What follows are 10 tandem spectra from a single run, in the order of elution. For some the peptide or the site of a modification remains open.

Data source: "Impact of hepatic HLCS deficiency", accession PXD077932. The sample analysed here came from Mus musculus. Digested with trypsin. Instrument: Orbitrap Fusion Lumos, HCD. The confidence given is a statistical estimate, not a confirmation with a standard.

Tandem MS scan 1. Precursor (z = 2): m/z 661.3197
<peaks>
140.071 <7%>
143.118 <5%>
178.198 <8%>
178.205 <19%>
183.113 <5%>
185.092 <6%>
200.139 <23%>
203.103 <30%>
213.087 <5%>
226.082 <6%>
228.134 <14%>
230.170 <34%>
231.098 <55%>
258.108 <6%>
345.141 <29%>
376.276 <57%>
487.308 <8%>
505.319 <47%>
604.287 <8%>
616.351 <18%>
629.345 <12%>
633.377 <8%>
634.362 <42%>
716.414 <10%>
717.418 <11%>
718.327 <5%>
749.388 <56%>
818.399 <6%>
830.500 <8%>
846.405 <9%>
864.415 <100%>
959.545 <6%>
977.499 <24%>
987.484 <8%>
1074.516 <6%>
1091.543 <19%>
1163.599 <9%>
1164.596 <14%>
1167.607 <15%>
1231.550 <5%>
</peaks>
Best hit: TENLDDEEK[+229.1629]
Conf.: 99%
Next best: none
Assignments:
<peaks>
140.071 <7%> [n/a]
143.118 <5%> [n/a]
178.198 <8%> [n/a]
178.205 <19%> [n/a]
183.113 <5%> [n/a]
185.092 <6%> [n/a]
200.139 <23%> [int. NL-CO]
203.103 <30%> [a2]
213.087 <5%> [b2-H2O]
226.082 <6%> [n/a]
228.134 <14%> [int. NL]
230.170 <34%> [tag ion]
231.098 <55%> [b2]
258.108 <6%> [n/a]
345.141 <29%> [b3]
376.276 <57%> [y1]
487.308 <8%> [y2-H2O]
505.319 <47%> [y2]
604.287 <8%> [n/a]
616.351 <18%> [y3-H2O]
629.345 <12%> [n/a]
633.377 <8%> [n/a]
634.362 <42%> [y3]
716.414 <10%> [n/a]
717.418 <11%> [n/a]
718.327 <5%> [n/a]
749.388 <56%> [y4]
818.399 <6%> [n/a]
830.500 <8%> [n/a]
846.405 <9%> [y5-H2O]
864.415 <100%> [y5]
959.545 <6%> [n/a]
977.499 <24%> [y6]
987.484 <8%> [n/a]
1074.516 <6%> [y7-NH3]
1091.543 <19%> [y7]
1163.599 <9%> [n/a]
1164.596 <14%> [n/a]
1167.607 <15%> [n/a]
1231.550 <5%> [n/a]
</peaks>

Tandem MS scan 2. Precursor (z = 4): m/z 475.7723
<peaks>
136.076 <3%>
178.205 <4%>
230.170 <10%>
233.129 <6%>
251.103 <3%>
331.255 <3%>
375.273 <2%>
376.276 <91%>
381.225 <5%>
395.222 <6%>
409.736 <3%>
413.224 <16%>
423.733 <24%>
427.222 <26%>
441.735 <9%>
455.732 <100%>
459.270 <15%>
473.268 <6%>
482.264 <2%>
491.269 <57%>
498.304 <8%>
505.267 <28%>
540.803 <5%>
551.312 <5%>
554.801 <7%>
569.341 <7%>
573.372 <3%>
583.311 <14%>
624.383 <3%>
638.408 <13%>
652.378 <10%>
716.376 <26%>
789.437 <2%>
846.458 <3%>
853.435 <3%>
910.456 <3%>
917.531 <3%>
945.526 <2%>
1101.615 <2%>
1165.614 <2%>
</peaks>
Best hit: IRIDAM[+15.9949]HGVVGPYVK[+229.1629]
Conf.: 99%
Next best: none
Assignments:
<peaks>
136.076 <3%> [imm Y]
178.205 <4%> [n/a]
230.170 <10%> [tag ion]
233.129 <6%> [n/a]
251.103 <3%> [n/a]
331.255 <3%> [n/a]
375.273 <2%> [n/a]
376.276 <91%> [y1]
381.225 <5%> [n/a]
395.222 <6%> [n/a]
409.736 <3%> [n/a]
413.224 <16%> [n/a]
423.733 <24%> [n/a]
427.222 <26%> [b7++]
441.735 <9%> [n/a]
455.732 <100%> [b8++]
459.270 <15%> [n/a]
473.268 <6%> [n/a]
482.264 <2%> [n/a]
491.269 <57%> [n/a]
498.304 <8%> [b4]
505.267 <28%> [b9++]
540.803 <5%> [n/a]
551.312 <5%> [n/a]
554.801 <7%> [b10++]
569.341 <7%> [b5]
573.372 <3%> [n/a]
583.311 <14%> [b11++]
624.383 <3%> [n/a]
638.408 <13%> [y3]
652.378 <10%> [b6-CH4SO]
716.376 <26%> [b6]
789.437 <2%> [b7-CH4SO]
846.458 <3%> [b8-CH4SO]
853.435 <3%> [b7]
910.456 <3%> [b8]
917.531 <3%> [n/a]
945.526 <2%> [b9-CH4SO]
1101.615 <2%> [b11-CH4SO]
1165.614 <2%> [b11]
</peaks>

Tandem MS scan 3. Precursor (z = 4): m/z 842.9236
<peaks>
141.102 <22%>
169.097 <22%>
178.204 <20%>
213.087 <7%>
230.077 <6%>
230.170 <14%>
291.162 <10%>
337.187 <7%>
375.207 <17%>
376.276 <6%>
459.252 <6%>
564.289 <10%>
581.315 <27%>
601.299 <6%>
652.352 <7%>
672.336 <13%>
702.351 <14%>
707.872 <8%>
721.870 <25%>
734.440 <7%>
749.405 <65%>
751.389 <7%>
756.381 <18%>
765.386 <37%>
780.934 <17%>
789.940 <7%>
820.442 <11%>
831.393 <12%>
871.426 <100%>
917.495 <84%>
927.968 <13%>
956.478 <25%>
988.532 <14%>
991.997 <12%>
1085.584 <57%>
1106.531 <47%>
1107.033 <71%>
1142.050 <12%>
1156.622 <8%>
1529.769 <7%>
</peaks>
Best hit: [+229.1629]-VEEDEVRDAAVSPDLGAGGDAPAPAPAPAHTR via the M+1 peak
Conf.: 99%
Next best: none
Assignments:
<peaks>
141.102 <22%> [int. AP-CO]
169.097 <22%> [int. AP]
178.204 <20%> [n/a]
213.087 <7%> [int. PD]
230.077 <6%> [int. GGD]
230.170 <14%> [tag ion]
291.162 <10%> [y5++]
337.187 <7%> [int. APAP]
375.207 <17%> [y7++]
376.276 <6%> [n/a]
459.252 <6%> [y9++]
564.289 <10%> [y5-NH3]
581.315 <27%> [y5]
601.299 <6%> [b8++]
652.352 <7%> [y6]
672.336 <13%> [b10++]
702.351 <14%> [b4]
707.872 <8%> [n/a]
721.870 <25%> [b11++]
734.440 <7%> [n/a]
749.405 <65%> [y7]
751.389 <7%> [n/a]
756.381 <18%> [b12-H2O++]
765.386 <37%> [b12++]
780.934 <17%> [n/a]
789.940 <7%> [n/a]
820.442 <11%> [y8]
831.393 <12%> [b5]
871.426 <100%> [b14++]
917.495 <84%> [y9]
927.968 <13%> [b15++]
956.478 <25%> [b16++]
988.532 <14%> [y10]
991.997 <12%> [b17++]
1085.584 <57%> [y11]
1106.531 <47%> [b20++]
1107.033 <71%> [b20++ iso1]
1142.050 <12%> [b21++]
1156.622 <8%> [y12]
1529.769 <7%> [b12]
</peaks>

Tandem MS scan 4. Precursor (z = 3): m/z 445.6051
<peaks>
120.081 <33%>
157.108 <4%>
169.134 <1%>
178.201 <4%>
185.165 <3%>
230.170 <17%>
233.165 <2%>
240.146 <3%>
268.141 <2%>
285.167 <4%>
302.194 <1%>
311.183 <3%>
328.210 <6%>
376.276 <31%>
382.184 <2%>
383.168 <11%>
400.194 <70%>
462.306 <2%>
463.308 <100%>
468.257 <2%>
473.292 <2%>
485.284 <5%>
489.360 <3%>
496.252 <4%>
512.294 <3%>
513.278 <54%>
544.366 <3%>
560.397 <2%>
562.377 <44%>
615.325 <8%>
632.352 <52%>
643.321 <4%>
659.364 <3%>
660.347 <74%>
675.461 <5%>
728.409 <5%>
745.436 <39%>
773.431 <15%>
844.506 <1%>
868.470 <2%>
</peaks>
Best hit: RQDLFIVSK[+229.1629]
Conf.: 99%
Next best: none
Assignments:
<peaks>
120.081 <33%> [imm F]
157.108 <4%> [n/a]
169.134 <1%> [n/a]
178.201 <4%> [n/a]
185.165 <3%> [n/a]
230.170 <17%> [tag ion]
233.165 <2%> [n/a]
240.146 <3%> [n/a]
268.141 <2%> [b2-NH3]
285.167 <4%> [b2]
302.194 <1%> [n/a]
311.183 <3%> [n/a]
328.210 <6%> [n/a]
376.276 <31%> [y1]
382.184 <2%> [b3-H2O]
383.168 <11%> [b3-NH3]
400.194 <70%> [b3]
462.306 <2%> [n/a]
463.308 <100%> [y2]
468.257 <2%> [n/a]
473.292 <2%> [n/a]
485.284 <5%> [a4]
489.360 <3%> [n/a]
496.252 <4%> [b4-NH3]
512.294 <3%> [n/a]
513.278 <54%> [b4]
544.366 <3%> [y3-H2O]
560.397 <2%> [n/a]
562.377 <44%> [y3]
615.325 <8%> [n/a]
632.352 <52%> [a5]
643.321 <4%> [b5-NH3]
659.364 <3%> [n/a]
660.347 <74%> [b5]
675.461 <5%> [y4]
728.409 <5%> [n/a]
745.436 <39%> [a6]
773.431 <15%> [b6]
844.506 <1%> [n/a]
868.470 <2%> [n/a]
</peaks>

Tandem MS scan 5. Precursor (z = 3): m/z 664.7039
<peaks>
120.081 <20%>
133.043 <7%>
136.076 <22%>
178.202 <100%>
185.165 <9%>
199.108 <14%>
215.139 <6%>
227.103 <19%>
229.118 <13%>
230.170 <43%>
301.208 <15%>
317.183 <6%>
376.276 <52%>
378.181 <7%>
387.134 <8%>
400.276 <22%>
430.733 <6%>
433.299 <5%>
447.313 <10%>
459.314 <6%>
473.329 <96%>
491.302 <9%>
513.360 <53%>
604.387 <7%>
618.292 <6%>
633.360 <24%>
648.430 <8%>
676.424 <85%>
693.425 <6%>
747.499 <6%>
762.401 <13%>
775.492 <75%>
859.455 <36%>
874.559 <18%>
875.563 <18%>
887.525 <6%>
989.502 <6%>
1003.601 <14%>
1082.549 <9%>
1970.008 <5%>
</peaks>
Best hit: [+229.1629]-AVLYVVEEPEC[+57.0215]PK[+229.1629] via the M+1 peak
Conf.: 99%
Next best: none
Assignments:
<peaks>
120.081 <20%> [n/a]
133.043 <7%> [imm C(cam)]
136.076 <22%> [imm Y]
178.202 <100%> [n/a]
185.165 <9%> [n/a]
199.108 <14%> [int. EP-CO]
215.139 <6%> [n/a]
227.103 <19%> [int. EP]
229.118 <13%> [int. VE]
230.170 <43%> [tag ion]
301.208 <15%> [b1]
317.183 <6%> [y3++]
376.276 <52%> [y1]
378.181 <7%> [n/a]
387.134 <8%> [int. PEC[+57.0215]]
400.276 <22%> [b2]
430.733 <6%> [n/a]
433.299 <5%> [n/a]
447.313 <10%> [n/a]
459.314 <6%> [n/a]
473.329 <96%> [y2]
491.302 <9%> [n/a]
513.360 <53%> [b3]
604.387 <7%> [n/a]
618.292 <6%> [n/a]
633.360 <24%> [y3]
648.430 <8%> [a4]
676.424 <85%> [b4]
693.425 <6%> [n/a]
747.499 <6%> [a5]
762.401 <13%> [y4]
775.492 <75%> [b5]
859.455 <36%> [y5]
874.559 <18%> [b6]
875.563 <18%> [b6 iso1]
887.525 <6%> [n/a]
989.502 <6%> [n/a]
1003.601 <14%> [b7]
1082.549 <9%> [n/a]
1970.008 <5%> [n/a]
</peaks>

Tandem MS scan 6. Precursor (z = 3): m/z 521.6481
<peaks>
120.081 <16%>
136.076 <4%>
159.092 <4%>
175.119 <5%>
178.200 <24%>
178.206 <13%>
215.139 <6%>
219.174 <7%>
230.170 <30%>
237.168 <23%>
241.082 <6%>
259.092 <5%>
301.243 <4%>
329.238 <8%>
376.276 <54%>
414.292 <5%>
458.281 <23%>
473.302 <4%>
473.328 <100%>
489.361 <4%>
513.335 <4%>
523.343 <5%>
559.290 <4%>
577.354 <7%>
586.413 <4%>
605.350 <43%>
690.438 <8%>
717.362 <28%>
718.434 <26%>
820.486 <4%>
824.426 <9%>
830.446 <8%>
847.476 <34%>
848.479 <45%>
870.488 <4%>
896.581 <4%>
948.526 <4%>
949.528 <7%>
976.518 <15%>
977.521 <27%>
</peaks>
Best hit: [+229.1629]-VEFIEELPK[+229.1629] via the M+1 peak
Conf.: 99%
Next best: none
Assignments:
<peaks>
120.081 <16%> [imm F]
136.076 <4%> [n/a]
159.092 <4%> [n/a]
175.119 <5%> [n/a]
178.200 <24%> [n/a]
178.206 <13%> [n/a]
215.139 <6%> [n/a]
219.174 <7%> [n/a]
230.170 <30%> [tag ion]
237.168 <23%> [y2++]
241.082 <6%> [int. EE-H2O]
259.092 <5%> [int. EE]
301.243 <4%> [a1]
329.238 <8%> [b1]
376.276 <54%> [y1]
414.292 <5%> [n/a]
458.281 <23%> [b2]
473.302 <4%> [n/a]
473.328 <100%> [y2]
489.361 <4%> [n/a]
513.335 <4%> [n/a]
523.343 <5%> [n/a]
559.290 <4%> [n/a]
577.354 <7%> [a3]
586.413 <4%> [y3]
605.350 <43%> [b3]
690.438 <8%> [a4]
717.362 <28%> [n/a]
718.434 <26%> [b4]
820.486 <4%> [n/a]
824.426 <9%> [n/a]
830.446 <8%> [n/a]
847.476 <34%> [b5]
848.479 <45%> [b5 iso1]
870.488 <4%> [n/a]
896.581 <4%> [n/a]
948.526 <4%> [a6]
949.528 <7%> [a6 iso1]
976.518 <15%> [b6]
977.521 <27%> [b6 iso1]
</peaks>

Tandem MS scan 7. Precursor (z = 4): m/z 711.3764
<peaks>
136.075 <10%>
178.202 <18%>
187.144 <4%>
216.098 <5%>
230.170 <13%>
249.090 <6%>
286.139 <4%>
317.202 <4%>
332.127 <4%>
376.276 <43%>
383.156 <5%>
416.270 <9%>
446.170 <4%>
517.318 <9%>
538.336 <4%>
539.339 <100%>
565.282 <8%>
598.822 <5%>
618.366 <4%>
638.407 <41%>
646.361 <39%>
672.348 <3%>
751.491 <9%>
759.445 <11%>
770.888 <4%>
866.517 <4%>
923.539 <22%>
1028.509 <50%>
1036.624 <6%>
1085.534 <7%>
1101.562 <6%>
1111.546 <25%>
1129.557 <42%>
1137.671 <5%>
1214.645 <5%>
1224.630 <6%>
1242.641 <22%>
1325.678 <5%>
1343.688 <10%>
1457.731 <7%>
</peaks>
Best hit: [+229.1629]-SVTELN[-17.0265]GDTITNTM[+15.9949]TLGDIVYK[+229.1629]
Conf.: 70%
Next best: none
Assignments:
<peaks>
136.075 <10%> [imm Y]
178.202 <18%> [n/a]
187.144 <4%> [n/a]
216.098 <5%> [int. TN]
230.170 <13%> [tag ion]
249.090 <6%> [int. TM[+15.9949]]
286.139 <4%> [int. LGD]
317.202 <4%> [b1]
332.127 <4%> [n/a]
376.276 <43%> [y1]
383.156 <5%> [int. LN[-17.0265]GD]
416.270 <9%> [b2]
446.170 <4%> [n/a]
517.318 <9%> [b3]
538.336 <4%> [n/a]
539.339 <100%> [y2]
565.282 <8%> [n/a]
598.822 <5%> [n/a]
618.366 <4%> [a4]
638.407 <41%> [y3]
646.361 <39%> [b4]
672.348 <3%> [n/a]
751.491 <9%> [y4]
759.445 <11%> [b5]
770.888 <4%> [n/a]
866.517 <4%> [y5]
923.539 <22%> [y6]
1028.509 <50%> [b8]
1036.624 <6%> [y7]
1085.534 <7%> [n/a]
1101.562 <6%> [a9]
1111.546 <25%> [b9-H2O]
1129.557 <42%> [b9]
1137.671 <5%> [y8]
1214.645 <5%> [a10]
1224.630 <6%> [b10-H2O]
1242.641 <22%> [b10]
1325.678 <5%> [b11-H2O]
1343.688 <10%> [b11]
1457.731 <7%> [b12]
</peaks>

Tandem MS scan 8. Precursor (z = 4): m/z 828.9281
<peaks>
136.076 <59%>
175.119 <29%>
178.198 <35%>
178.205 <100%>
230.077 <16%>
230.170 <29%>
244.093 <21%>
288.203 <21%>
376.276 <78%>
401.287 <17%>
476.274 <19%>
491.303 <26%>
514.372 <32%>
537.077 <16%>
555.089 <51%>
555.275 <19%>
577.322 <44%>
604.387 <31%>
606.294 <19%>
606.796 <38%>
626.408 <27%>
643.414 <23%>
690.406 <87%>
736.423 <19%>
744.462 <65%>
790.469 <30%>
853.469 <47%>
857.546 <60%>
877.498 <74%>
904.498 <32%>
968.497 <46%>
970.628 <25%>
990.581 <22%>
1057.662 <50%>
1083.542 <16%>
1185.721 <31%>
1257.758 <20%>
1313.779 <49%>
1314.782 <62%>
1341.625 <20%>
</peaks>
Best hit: [+229.1629]-M[+15.9949]VTLYDNEEVGSESAQGAQSLLTELILR via the M+1 peak
Conf.: 98%
Next best: none
Assignments:
<peaks>
136.076 <59%> [imm Y]
175.119 <29%> [y1]
178.198 <35%> [n/a]
178.205 <100%> [n/a]
230.077 <16%> [int. DN]
230.170 <29%> [tag ion]
244.093 <21%> [int. NE]
288.203 <21%> [y2]
376.276 <78%> [n/a]
401.287 <17%> [y3]
476.274 <19%> [b2]
491.303 <26%> [n/a]
514.372 <32%> [y4]
537.077 <16%> [n/a]
555.089 <51%> [n/a]
555.275 <19%> [n/a]
577.322 <44%> [b3]
604.387 <31%> [n/a]
606.294 <19%> [n/a]
606.796 <38%> [n/a]
626.408 <27%> [b4-CH4SO]
643.414 <23%> [y5]
690.406 <87%> [b4]
736.423 <19%> [n/a]
744.462 <65%> [y6]
790.469 <30%> [n/a]
853.469 <47%> [b5]
857.546 <60%> [y7]
877.498 <74%> [n/a]
904.498 <32%> [b6-CH4SO]
968.497 <46%> [b6]
970.628 <25%> [y8]
990.581 <22%> [n/a]
1057.662 <50%> [y9]
1083.542 <16%> [n/a]
1185.721 <31%> [y10]
1257.758 <20%> [n/a]
1313.779 <49%> [y12]
1314.782 <62%> [y12 iso1]
1341.625 <20%> [n/a]
</peaks>

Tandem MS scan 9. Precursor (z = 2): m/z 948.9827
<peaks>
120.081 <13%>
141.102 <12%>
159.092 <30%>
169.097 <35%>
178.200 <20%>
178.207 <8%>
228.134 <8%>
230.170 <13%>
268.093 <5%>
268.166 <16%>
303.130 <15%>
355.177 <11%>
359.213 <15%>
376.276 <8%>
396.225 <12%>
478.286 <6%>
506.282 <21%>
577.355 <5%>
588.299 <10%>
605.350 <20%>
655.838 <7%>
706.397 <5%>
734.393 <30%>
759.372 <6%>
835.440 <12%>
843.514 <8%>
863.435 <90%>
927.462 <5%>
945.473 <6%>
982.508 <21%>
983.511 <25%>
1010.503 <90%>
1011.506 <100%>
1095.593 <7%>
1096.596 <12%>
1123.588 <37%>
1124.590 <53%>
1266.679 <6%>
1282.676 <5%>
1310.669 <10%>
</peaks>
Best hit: [+229.1629]-EFVEEFIWPAVQSS
Conf.: 99%
Next best: none
Assignments:
<peaks>
120.081 <13%> [imm F]
141.102 <12%> [int. PA-CO]
159.092 <30%> [imm W]
169.097 <35%> [int. PA]
178.200 <20%> [n/a]
178.207 <8%> [n/a]
228.134 <8%> [int. VQ]
230.170 <13%> [tag ion]
268.093 <5%> [n/a]
268.166 <16%> [int. PAV]
303.130 <15%> [y3-H2O]
355.177 <11%> [int. WPA]
359.213 <15%> [b1]
376.276 <8%> [n/a]
396.225 <12%> [int. PAVQ]
478.286 <6%> [a2]
506.282 <21%> [b2]
577.355 <5%> [a3]
588.299 <10%> [y6]
605.350 <20%> [b3]
655.838 <7%> [n/a]
706.397 <5%> [a4]
734.393 <30%> [b4]
759.372 <6%> [n/a]
835.440 <12%> [a5]
843.514 <8%> [n/a]
863.435 <90%> [b5]
927.462 <5%> [n/a]
945.473 <6%> [n/a]
982.508 <21%> [a6]
983.511 <25%> [a6 iso1]
1010.503 <90%> [b6]
1011.506 <100%> [b6 iso1]
1095.593 <7%> [a7]
1096.596 <12%> [n/a]
1123.588 <37%> [b7]
1124.590 <53%> [n/a]
1266.679 <6%> [n/a]
1282.676 <5%> [n/a]
1310.669 <10%> [n/a]
</peaks>

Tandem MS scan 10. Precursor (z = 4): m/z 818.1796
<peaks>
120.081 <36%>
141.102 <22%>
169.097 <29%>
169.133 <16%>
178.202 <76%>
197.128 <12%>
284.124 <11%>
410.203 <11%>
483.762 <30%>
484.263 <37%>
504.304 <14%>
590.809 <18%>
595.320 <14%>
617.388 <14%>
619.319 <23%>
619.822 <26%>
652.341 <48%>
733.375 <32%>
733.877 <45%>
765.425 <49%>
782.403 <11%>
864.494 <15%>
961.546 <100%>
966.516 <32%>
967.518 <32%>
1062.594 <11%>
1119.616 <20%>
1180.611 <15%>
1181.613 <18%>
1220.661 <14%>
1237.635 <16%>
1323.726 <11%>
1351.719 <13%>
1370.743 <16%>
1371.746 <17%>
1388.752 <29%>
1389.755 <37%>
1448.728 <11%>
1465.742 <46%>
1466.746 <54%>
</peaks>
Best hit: RPIHLSFDVDGLDPAFTPATGTPVLGGLSYR
Conf.: 99%
Next best: none
Assignments:
<peaks>
120.081 <36%> [imm F]
141.102 <22%> [int. PA-CO]
169.097 <29%> [int. PA]
169.133 <16%> [int. PV-CO]
178.202 <76%> [n/a]
197.128 <12%> [int. PV]
284.124 <11%> [int. DPA]
410.203 <11%> [n/a]
483.762 <30%> [b8++]
484.263 <37%> [n/a]
504.304 <14%> [b4]
590.809 <18%> [b10++]
595.320 <14%> [y5]
617.388 <14%> [b5]
619.319 <23%> [b11++]
619.822 <26%> [b11++ iso1]
652.341 <48%> [y6]
733.375 <32%> [b13++]
733.877 <45%> [b13++ iso1]
765.425 <49%> [y7]
782.403 <11%> [n/a]
864.494 <15%> [y8]
961.546 <100%> [y9]
966.516 <32%> [b8]
967.518 <32%> [b8 iso1]
1062.594 <11%> [y10]
1119.616 <20%> [y11]
1180.611 <15%> [b10]
1181.613 <18%> [b10 iso1]
1220.661 <14%> [y12]
1237.635 <16%> [b11]
1323.726 <11%> [n/a]
1351.719 <13%> [n/a]
1370.743 <16%> [y14-H2O]
1371.746 <17%> [y14-H2O iso1]
1388.752 <29%> [y14]
1389.755 <37%> [y14 iso1]
1448.728 <11%> [b13-NH3]
1465.742 <46%> [b13]
1466.746 <54%> [b13 iso1]
</peaks>